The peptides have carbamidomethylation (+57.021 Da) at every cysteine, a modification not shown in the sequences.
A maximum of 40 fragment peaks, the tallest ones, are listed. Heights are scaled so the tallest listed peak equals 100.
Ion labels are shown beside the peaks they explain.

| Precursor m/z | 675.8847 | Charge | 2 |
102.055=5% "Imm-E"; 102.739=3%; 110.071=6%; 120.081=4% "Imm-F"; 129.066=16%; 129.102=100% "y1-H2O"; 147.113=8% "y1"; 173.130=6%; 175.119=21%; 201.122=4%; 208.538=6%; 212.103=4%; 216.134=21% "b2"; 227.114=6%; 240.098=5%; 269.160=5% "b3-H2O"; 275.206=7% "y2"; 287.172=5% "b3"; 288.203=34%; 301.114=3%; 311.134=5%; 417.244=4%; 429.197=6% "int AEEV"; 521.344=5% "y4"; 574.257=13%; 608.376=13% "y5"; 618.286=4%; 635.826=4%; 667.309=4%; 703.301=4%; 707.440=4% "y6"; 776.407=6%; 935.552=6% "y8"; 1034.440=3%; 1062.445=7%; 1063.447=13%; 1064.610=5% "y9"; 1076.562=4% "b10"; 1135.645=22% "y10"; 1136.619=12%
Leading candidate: SKAEEVVSFVKK
Reliability: confident, 99%
Runners-up: none close
PTMs: none
Chemical formula: C61H103N15O19
Theoretical neutral mass: 1349.7555 Da
Explained intensity: 53%
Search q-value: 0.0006
From protein: FUN14 domain-containing protein 2 (FUNDC2, Q9BWH2)
Measured neutral mass: 1349.755 Da
Stretches of unproven order: S1-K2, E5-V6, F9-V10

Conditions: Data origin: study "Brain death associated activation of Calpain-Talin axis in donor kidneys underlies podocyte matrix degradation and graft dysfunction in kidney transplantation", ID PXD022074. Species: Homo sapiens. Conditions of this sample: run type: fraction series; material: kidney cortex biopsy, pooled; fraction: gel slice 22. The peptides result from digestion with trypsin. Which instrument? Q Exactive HF.